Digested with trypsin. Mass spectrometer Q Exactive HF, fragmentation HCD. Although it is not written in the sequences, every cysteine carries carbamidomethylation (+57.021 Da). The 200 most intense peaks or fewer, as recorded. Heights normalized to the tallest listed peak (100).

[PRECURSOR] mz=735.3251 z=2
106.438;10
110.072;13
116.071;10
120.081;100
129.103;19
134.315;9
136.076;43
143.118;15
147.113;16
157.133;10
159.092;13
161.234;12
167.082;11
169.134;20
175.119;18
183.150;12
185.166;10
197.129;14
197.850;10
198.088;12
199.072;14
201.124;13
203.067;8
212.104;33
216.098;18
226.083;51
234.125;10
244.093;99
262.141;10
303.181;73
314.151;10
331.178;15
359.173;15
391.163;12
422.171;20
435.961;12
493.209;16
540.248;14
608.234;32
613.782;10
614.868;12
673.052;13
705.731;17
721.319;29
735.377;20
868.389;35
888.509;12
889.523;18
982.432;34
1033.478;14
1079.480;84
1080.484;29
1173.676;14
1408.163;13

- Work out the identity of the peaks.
  147.113	y1
262.141	y2
422.171	y3
493.209	y4
608.234	y5
721.319	y6
868.389	y7
982.432	y8
1079.480	y9
540.248	y9^2
613.782	y10^2
244.093	b2
391.163	b3
129.103	y1-H2O
226.083	b2-H2O
216.098	a2
212.104	internal PN
359.173	internal NFP
120.081	imm(F)
1080.484	y9 M+1

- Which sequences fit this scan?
  ENFPNFLS[Formyl]ACDK 90%

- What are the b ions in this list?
  b2 and b3.

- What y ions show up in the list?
  y1, y2, y3, y4, y5, y6, y7, y8, y9 and y10.

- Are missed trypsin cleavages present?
  Zero missed sites.

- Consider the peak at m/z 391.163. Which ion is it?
  m/z 391.163 is identified as b3, representing the first 3 residues (ENF), charge 1+.